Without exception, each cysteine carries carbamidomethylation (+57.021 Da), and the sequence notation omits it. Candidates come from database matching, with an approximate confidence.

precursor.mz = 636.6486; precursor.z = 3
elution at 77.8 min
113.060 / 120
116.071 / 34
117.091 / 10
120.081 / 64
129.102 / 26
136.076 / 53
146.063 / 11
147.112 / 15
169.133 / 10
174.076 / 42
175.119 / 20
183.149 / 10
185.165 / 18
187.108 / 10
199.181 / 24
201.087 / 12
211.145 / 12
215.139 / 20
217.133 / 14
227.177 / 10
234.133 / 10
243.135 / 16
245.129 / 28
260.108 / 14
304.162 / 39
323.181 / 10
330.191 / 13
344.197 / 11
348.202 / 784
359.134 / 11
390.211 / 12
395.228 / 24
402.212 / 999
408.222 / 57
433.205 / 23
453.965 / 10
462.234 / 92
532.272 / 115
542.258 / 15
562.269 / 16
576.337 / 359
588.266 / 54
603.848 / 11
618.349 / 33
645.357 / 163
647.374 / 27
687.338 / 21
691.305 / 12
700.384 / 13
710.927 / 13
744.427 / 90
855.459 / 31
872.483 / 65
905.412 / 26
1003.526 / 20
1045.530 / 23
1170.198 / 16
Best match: MSPFVEDVMQVIVEER
Certainty: almost certain
Modifications: none
Formula: C83H134N20O27S2
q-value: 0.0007
Neutral mass: 1906.924 Da
Termini: one end was not made by the enzyme
Order not shown by the fragments: M1-V5, E6-V8
Fragment annotation: 175.12 = y1, 304.16 = y2, 433.21 = y3, 532.27 = y4, 645.36 = y5, 323.18 = y5 2+, 744.43 = y6, 872.48 = y7, 1003.53 = y8, 562.27 = b5, 905.41 = b8, 855.46 = y7-NH3, 120.08 = F immonium

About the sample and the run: Digestion protease: trypsin. Measured on Orbitrap Exploris 480.